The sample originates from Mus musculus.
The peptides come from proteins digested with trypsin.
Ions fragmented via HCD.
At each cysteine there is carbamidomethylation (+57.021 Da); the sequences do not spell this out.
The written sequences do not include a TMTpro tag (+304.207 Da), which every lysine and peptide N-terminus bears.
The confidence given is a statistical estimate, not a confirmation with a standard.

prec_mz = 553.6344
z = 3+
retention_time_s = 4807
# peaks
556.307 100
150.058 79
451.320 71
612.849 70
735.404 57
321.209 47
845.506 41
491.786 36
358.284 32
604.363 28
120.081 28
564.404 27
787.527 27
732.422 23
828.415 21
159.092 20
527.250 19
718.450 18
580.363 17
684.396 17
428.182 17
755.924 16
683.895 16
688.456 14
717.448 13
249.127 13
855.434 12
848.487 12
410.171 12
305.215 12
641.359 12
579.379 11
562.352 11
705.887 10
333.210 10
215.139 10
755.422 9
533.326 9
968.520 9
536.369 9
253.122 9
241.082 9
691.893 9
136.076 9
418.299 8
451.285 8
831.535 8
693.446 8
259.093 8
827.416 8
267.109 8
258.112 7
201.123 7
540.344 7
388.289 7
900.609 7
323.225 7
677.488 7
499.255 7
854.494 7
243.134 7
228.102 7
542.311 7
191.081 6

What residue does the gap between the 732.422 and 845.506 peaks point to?
Gap 113.084: leucine or isoleucine (L/I), residue mass 113.084.

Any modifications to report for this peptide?
None.

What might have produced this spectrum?
LAENIHELWVM (0.99)

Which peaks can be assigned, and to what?
150.058 y1 | 249.127 y2 | 418.299 b1 | 732.422 b4 | 845.506 b5 | 491.786 b6(2+) | 556.307 b7(2+) | 612.849 b8(2+) | 705.887 b9(2+) | 755.422 b10(2+) | 159.092 imm(W) | 305.215 intact tag | 755.924 b10(2+) isotope